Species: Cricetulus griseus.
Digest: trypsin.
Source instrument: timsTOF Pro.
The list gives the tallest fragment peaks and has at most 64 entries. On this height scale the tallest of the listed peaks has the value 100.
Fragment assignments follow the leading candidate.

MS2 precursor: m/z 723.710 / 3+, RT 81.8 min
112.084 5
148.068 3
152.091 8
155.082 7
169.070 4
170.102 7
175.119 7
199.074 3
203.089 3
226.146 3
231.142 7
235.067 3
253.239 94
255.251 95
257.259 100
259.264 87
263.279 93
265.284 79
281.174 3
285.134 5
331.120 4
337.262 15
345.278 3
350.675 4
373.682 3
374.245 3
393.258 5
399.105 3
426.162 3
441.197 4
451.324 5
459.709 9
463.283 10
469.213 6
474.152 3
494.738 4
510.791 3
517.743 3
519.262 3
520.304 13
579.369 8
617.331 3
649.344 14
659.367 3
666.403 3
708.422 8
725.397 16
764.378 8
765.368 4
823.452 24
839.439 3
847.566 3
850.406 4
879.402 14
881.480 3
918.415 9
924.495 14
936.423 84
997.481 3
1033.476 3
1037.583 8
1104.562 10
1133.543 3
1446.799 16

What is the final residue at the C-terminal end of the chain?
That is lysine (K).

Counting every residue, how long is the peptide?
Its length is 15 residues.

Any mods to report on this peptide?
Yes. Present: a TMTpro tag on the N-terminus and a TMTpro tag on K15.

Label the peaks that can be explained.
451.324 is y1 | 708.422 is y3 | 823.452 is y4 | 924.495 is y5 | 1037.583 is y6 | 463.283 is b2 | 520.304 is b3 | 649.344 is b4 | 764.378 is b5 | 879.402 is b6 | 936.423 is b7 | 1033.476 is b8 | 918.415 is b7-H2O

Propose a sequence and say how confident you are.
1. (tmtpro)-SAGEDDGPVLTDEQK(tmtpro) - very strong, 99%

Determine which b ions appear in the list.
b2, b3, b4, b5, b6, b7 and b8.

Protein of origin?
ADP-ribosylation factor-like protein 6-interacting protein 4 (H671_4g11593, A0A061I9H6), residues 313 to 327 (shared; other genes: 2).